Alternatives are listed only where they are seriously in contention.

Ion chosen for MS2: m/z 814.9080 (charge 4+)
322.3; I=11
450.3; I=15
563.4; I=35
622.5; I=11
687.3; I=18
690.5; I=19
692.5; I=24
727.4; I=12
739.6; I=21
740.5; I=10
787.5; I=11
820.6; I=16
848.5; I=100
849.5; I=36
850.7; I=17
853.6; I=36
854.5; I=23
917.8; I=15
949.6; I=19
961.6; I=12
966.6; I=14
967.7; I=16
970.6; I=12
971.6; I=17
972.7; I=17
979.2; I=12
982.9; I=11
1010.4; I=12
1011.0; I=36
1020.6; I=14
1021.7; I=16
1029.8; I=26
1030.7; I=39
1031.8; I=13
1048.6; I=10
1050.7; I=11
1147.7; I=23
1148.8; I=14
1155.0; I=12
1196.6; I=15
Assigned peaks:
y14++: 853.6
y4: 563.4
y5: 692.5
b9: 1147.7
y12++: 739.6
y7: 949.6
y23+++: 967.7
y6: 820.6
y3: 450.3
y15++: 917.8
b9 iso1: 1148.8
y8: 1020.6
b19++: 1155.0
b6: 727.4
y2: 322.3
Peptide matches:
1. VQEQELKYEFEQDLSEKLAEQELQFR (prob. 0.99)
PTMs: none; Monoisotopic mass: 3255.5936 Da; Precursor error: +2.9 ppm; Bonds covered: 13 of 25; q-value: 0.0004; Residues whose order the peaks leave open: V1-E3, Q4-L6, K7-E9, F10-E11, D13-L14, S15-L18, F25-R26

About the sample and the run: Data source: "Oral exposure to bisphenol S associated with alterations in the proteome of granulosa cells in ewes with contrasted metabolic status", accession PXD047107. This one is from Ovis aries. The sample: strain: Ile-de-France; material: granulosa cells from preovulatory follicles; fraction: gel band 1. For digestion, trypsin was used. Tandem mass spectra were obtained on LTQ Orbitrap Velos. Fragment tolerance: 0.5 m/z.